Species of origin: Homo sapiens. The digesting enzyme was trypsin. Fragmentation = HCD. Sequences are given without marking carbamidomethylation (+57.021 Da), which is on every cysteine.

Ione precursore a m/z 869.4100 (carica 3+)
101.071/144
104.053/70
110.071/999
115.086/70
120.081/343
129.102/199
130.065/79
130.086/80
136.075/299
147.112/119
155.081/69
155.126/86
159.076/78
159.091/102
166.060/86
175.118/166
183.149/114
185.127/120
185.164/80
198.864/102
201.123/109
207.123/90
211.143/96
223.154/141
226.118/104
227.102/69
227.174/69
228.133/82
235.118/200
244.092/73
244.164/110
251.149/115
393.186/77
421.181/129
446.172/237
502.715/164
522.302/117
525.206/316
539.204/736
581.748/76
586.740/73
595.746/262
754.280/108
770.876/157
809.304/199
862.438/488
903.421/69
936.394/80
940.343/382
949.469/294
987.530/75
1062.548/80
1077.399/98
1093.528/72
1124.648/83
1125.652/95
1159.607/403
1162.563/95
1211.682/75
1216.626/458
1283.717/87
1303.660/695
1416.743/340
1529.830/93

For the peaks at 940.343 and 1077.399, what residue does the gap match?
Here the gap is 137.056, a match for histidine (H) with its residue mass of 137.059.

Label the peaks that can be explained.
104.05 → imm. M
110.07 → imm. H
120.08 → imm. F
155.08 → int(GP)
159.08 → a2
175.12 → y1
183.15 → int(PL-28)
201.12 → int(LS)
207.12 → int(PH-28)
211.14 → int(PL)
223.15 → int(HL-28)
227.17 → int(LL)
235.12 → int(PH)
244.09 → int(NE)
251.15 → int(HL)
393.19 → a4
421.18 → b4
522.30 → y4
539.20 → b10^2
586.74 → b11-18^2
595.75 → b11^2
809.30 → b8
862.44 → y7
940.34 → b9
949.47 → y8
1062.55 → y9
1077.40 → b10
1093.53 → y20^2
1159.61 → y10
1216.63 → y11
1303.66 → y12
1416.74 → y13
1529.83 → y14

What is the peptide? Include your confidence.
1. DAPHSEGDMHLLSGPLSPNESFLR (prob. 0.99)

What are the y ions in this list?
y1, y4, y7, y8, y9, y10, y11, y12, y13, y14 and y20.

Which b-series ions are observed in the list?
b4, b8, b9, b10 and b11.

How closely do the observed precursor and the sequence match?
Error -5.7 ppm vs. calculated m/z 869.4150.